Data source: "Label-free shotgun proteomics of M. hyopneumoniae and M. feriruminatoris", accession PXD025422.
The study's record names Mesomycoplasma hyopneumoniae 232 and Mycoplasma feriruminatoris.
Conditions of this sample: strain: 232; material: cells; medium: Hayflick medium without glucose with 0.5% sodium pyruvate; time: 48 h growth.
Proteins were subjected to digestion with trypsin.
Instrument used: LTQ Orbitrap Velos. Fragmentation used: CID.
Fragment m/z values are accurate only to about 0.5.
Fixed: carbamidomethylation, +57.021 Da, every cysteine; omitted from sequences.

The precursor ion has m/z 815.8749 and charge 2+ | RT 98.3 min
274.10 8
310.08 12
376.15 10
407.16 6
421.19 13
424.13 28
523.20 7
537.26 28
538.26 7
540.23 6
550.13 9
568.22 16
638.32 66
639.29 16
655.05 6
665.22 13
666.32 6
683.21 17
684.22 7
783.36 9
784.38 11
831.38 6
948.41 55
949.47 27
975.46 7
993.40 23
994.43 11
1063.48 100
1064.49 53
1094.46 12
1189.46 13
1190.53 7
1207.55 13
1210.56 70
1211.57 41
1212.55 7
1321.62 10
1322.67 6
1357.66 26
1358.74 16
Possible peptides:
1) SGEFFDFYTLNYK	0.99
Modified residues: none | Precursor mass error: +0.1 ppm | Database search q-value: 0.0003 | Organism: Mesomycoplasma hyopneumoniae | Neutral mass: 1629.735 Da | Residues whose order the peaks leave open: S1-E3, F7-Y8, Y12-K13
Annotation: 274.10 is b(3), 310.08 is y(2), 407.16 is y(3)-NH3, 421.19 is b(4), 424.13 is y(3), 523.20 is y(8)-H2O^2, 537.26 is y(4), 538.26 is y(4) M+1, 540.23 is a(5), 550.13 is b(5)-H2O, 568.22 is b(5), 638.32 is y(5), 639.29 is y(5) M+1, 665.22 is b(6)-H2O, 666.32 is b(6)-H2O M+1, 683.21 is b(6), 684.22 is b(6) M+1, 783.36 is y(6)-H2O, 784.38 is y(6)-NH3, 948.41 is y(7), 949.47 is y(7) M+1, 975.46 is b(8)-H2O, 993.40 is b(8), 994.43 is b(8) M+1, 1063.48 is y(8), 1064.49 is y(8) M+1, 1094.46 is b(9), 1189.46 is b(10)-H2O, 1207.55 is b(10), 1210.56 is y(9), 1211.57 is y(9) M+1, 1321.62 is b(11), 1322.67 is b(11) M+1, 1357.66 is y(10), 1358.74 is y(10) M+1